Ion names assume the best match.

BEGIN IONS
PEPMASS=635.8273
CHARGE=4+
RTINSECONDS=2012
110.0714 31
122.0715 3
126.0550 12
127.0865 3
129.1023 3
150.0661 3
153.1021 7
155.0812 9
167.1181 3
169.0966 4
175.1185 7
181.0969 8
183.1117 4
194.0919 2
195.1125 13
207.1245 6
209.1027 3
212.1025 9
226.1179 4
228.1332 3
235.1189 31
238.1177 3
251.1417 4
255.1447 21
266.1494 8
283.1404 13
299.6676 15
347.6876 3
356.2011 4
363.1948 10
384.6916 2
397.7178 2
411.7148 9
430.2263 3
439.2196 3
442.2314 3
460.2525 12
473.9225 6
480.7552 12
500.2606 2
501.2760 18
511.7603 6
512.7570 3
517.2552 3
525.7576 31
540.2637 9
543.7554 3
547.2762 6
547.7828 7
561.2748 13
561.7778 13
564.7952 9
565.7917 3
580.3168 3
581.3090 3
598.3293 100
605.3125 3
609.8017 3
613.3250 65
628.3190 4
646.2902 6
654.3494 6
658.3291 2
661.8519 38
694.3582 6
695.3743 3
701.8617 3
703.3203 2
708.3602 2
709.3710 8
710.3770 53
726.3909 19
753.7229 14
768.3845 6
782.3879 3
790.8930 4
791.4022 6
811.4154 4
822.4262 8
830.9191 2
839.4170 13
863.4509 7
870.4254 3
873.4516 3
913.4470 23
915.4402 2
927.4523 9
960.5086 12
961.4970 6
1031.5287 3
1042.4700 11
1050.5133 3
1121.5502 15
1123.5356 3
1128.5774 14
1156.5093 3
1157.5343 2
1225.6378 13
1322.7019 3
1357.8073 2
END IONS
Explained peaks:
y6	598.33
y12^2	613.33
y14^2	710.38
y13^2	661.85
int(PH)	235.12
immonium H	110.07
b11^2	525.76
b10	913.45
a4	255.14
y7	726.39
y5	501.28
y6^2	299.67
b12	1121.55
y11	1128.58
b12^2 isotope	561.78
b18^2	839.42
int(PP)	195.11
y12	1225.64
b4	283.14
b12^2	561.27
y9	960.51
y9^2	480.76
int(PPPPA)	460.25
y11^2	564.80
b3	212.10
b2	155.08
y7-17	709.37
int(APP)	266.15
y1	175.12
y8	863.45
int(PH-28)	207.12
y14^3	473.92
b7	646.29
y5^2	251.14
int(PPAPHQ)	628.32
int(AP)	169.10
b17^2	790.89
int(QP)	226.12
b6	517.26
y6-17	581.31
int(HA)	209.10
a2	127.09
y14-17^2	701.86
b14^3	439.22
y6-18	580.32
b11	1050.51
int(PP-28)	167.12
y10	1031.53
b13^2	609.80
y13	1322.70
b14^2	658.33
b3-18	194.09
b8	703.32
int(PPAPH)	500.26
Top candidate: GPGAPHEGPLHAPPPPAPHQPPAASR (99%)
Modifications: none | Molecular formula: C114H170N36O31 | Precursor error: -1.2 ppm | Share of listed intensity explained: 76% | Bond coverage: 19 of 25 | Order not shown by the fragments: G1-P2, P5-H6, P9-L10, P22-S25

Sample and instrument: The material is from Homo sapiens. The method of fragmentation was HCD.